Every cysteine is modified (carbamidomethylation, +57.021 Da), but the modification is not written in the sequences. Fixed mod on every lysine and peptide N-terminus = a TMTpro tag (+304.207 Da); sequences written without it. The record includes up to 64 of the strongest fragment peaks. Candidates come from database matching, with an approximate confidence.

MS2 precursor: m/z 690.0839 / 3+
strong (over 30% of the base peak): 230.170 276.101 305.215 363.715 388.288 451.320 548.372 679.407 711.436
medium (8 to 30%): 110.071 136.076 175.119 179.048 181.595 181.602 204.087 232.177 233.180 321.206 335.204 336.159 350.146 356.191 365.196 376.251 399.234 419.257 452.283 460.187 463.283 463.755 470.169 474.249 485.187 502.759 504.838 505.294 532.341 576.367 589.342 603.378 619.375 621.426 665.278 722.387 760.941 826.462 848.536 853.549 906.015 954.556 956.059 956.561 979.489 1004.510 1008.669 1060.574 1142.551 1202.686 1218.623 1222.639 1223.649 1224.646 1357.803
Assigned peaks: imm(H) 110.071; imm(Y) 136.076; cleaved tag 305.215; int. PHD 350.146; y1+ 451.320; b2+ 463.283; b4++ 504.838; y2+ 548.372; b3+ 576.367; b7++ 679.407; y3+ 711.436; b8++ 760.941; y4+ 826.462; b4+ 1008.669; y6+ 1060.574; b7+ 1357.803
Matches:
- GTLKPHDYPK (99%)
Monoisotopic mass: 2067.2298 Da | Error: +0.0 ppm | Share of listed intensity explained: 39% | Source protein: Phytanoyl-CoA dioxygenase, peroxisomal (Phyh, O35386) | Order not shown by the fragments: G1-T2, P5-H6

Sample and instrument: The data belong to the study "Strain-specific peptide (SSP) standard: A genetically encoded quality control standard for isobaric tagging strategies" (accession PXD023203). Sample organism: Mus musculus. Mouse liver proteins digested with trypsin, peptides labelled with TMTpro 16-plex, pooled 1:1 across channels, C18 SPE; Orbitrap Eclipse LC-MS with hrMS2, SPS-MS3 or RTS-MS3 acquisition, with or without FAIMS. For digestion, trypsin was used. Instrument: Orbitrap Eclipse; fragmentation: HCD.